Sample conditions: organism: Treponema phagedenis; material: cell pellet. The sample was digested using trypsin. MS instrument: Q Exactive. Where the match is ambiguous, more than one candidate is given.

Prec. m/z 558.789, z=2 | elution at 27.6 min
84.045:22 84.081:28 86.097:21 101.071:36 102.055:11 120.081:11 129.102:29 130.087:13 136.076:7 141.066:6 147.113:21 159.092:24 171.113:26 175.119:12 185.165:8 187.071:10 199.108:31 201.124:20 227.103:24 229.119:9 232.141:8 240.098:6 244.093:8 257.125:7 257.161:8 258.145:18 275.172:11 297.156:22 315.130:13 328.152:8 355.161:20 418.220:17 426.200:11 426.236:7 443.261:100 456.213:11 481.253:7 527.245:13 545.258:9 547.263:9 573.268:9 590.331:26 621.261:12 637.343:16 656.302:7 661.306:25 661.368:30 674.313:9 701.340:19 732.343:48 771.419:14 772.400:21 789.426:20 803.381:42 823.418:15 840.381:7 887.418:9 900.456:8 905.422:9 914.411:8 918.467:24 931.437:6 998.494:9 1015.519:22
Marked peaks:
* 84.045 = imm(E-H2O)
* 84.081 = imm(K-NH3)
* 101.071 = imm(Q)
* 102.055 = imm(E)
* 120.081 = imm(F)
* 129.102 = y1-H2O+
* 130.087 = y1-NH3+
* 147.113 = y1+
* 171.113 = a2+
* 199.108 = b2+
* 227.103 = internal PE
* 257.161 = y2-H2O+
* 258.145 = y2-NH3+
* 275.172 = y2+
* 297.156 = internal PAQ
* 328.152 = b3+
* 355.161 = internal PEQ
* 426.200 = internal PEQA
* 426.236 = y4-NH3+
* 443.261 = y4+
* 456.213 = b4+
* 527.245 = b5+
* 573.268 = internal PEQAF
* 590.331 = y5+
* 656.302 = b6-H2O+
* 661.368 = y6+
* 674.313 = b6+
* 772.400 = y7-NH3+
* 789.426 = y7+
* 900.456 = y8-H2O+
* 918.467 = y8+
* 998.494 = y9-NH3+
* 1015.519 = y9+
Sequence: TPEQAFPAQK
Reliability: 99%
Close rivals: none close
Monoisotopic mass: 1115.5611 Da
Bond coverage: 8 of 9
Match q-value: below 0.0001
Measured neutral mass: 1115.563 Da